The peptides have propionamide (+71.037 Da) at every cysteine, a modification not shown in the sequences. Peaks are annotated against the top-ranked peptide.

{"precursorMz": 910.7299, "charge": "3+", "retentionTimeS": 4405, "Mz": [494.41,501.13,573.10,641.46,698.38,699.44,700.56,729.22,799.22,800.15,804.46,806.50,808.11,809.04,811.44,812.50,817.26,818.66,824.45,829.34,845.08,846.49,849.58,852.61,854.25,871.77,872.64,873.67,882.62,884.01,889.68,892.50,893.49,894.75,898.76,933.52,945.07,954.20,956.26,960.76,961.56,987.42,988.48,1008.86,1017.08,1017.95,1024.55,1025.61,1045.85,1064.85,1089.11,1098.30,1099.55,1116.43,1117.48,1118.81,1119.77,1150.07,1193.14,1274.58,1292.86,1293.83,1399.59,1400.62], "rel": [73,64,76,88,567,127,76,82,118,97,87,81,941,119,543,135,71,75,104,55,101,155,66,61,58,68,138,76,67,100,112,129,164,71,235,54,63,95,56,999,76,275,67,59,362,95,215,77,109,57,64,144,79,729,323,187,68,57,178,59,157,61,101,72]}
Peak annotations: [(641.46, "y5"), (698.38, "y6"), (811.44, "y7"), (1024.55, "y9"), (1274.58, "y11"), (808.11, "y14²⁺"), (872.64, "y15²⁺"), (954.20, "y16²⁺"), (824.45, "b7"), (987.42, "b8"), (1116.43, "b9"), (1399.59, "b11"), (729.22, "b12²⁺"), (960.76, "b16²⁺"), (1017.08, "b17²⁺"), (1045.85, "b18²⁺"), (1292.86, "b22²⁺"), (892.50, "y8-H2O"), (893.49, "y8-NH3"), (945.07, "y16-H2O²⁺"), (845.08, "b14-H2O²⁺"), (699.44, "y6+i"), (812.50, "y7+i"), (988.48, "b8+i"), (1025.61, "y9+i"), (1117.48, "b9+i"), (1400.62, "b11+i")]
Candidate: VM(ox)ADDFEYEPWGSYNVIGFM(ox)AEK
Conf.: 0.90
Modifications: oxidation on M2 and oxidation on M20; Precursor error: +0.5 ppm; Explained intensity: 67%; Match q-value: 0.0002; Measured neutral mass: 2729.168 Da; Order not fixed by the main ion series: V1-E7, P10-W11, S13-Y14, N15-V16, F19-E22

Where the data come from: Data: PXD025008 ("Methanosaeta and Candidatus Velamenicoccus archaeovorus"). Protease: trypsin. Spectra were recorded on LTQ Orbitrap Velos using CID fragmentation. Fragments were measured at unit resolution, so match them within 0.5 m/z.